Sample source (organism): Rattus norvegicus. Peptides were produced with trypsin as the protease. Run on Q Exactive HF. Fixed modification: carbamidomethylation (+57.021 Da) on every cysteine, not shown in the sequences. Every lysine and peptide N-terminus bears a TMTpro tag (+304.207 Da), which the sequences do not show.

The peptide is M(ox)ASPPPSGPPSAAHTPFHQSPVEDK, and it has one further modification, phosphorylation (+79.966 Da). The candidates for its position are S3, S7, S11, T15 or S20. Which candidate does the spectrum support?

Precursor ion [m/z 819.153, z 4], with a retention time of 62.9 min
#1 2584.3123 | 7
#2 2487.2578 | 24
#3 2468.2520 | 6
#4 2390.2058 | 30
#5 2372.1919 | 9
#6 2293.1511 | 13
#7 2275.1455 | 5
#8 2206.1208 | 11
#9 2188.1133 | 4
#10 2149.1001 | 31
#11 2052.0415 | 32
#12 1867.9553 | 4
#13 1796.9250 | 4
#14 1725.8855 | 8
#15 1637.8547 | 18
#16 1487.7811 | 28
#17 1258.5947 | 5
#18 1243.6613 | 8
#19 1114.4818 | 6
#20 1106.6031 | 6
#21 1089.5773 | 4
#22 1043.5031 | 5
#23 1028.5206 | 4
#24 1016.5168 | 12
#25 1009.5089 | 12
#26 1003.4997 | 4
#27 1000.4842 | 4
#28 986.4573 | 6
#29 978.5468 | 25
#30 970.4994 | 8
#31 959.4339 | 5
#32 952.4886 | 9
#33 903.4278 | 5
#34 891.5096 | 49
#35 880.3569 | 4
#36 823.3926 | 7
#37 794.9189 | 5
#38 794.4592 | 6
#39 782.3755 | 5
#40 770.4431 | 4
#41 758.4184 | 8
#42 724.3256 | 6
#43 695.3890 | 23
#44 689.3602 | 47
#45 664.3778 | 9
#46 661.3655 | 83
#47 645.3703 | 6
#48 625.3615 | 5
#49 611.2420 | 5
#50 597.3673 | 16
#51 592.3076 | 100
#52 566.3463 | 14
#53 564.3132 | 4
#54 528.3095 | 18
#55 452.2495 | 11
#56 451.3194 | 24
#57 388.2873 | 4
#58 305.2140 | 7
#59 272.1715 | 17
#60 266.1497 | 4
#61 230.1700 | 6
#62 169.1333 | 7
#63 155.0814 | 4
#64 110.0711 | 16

With the modification on S3 there is a fit to y19 at 2293.1511, y20 at 2390.2058 and y21 at 2487.2578; with it on S7 there is not. The evidence from y16 at 2052.0415, y17 at 2149.1001 and y20 at 2390.2058 fits S3 and not S11. There is a fit between y16 at 2052.0415, y17 at 2149.1001 and y20 at 2390.2058 and S3, and none between y16 at 2052.0415, y17 at 2149.1001 and y20 at 2390.2058 and T15. S3 carries the modification: M(ox)AS(ph)PPPSGPPSAAHTPFHQSPVEDK.

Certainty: confident, 98%
Fragment assignments: 451.3194 y1 | 566.3463 y2 | 695.3890 y3 | 794.4592 y4 | 891.5096 y5 | 978.5468 y6 | 1106.6031 y7 | 1243.6613 y8 | 1487.7811 y10 | 794.9189 y11++ | 1725.8855 y12 | 1796.9250 y13 | 1867.9553 y14 | 2052.0415 y16 | 2149.1001 y17 | 2206.1208 y18 | 2293.1511 y19 | 2390.2058 y20 | 2487.2578 y21 | 2584.3123 y22 | 452.2495 b1 | 903.4278 b23+++ | 1089.5773 y7-NH3 | 2188.1133 y18-H2O | 2275.1455 y19-H2O | 2372.1919 y20-H2O | 592.3076 b3-H3PO4 | 689.3602 b4-H3PO4 | 970.4994 b7-H3PO4 | 155.0814 int GP | 110.0711 H immonium | 305.2140 intact tag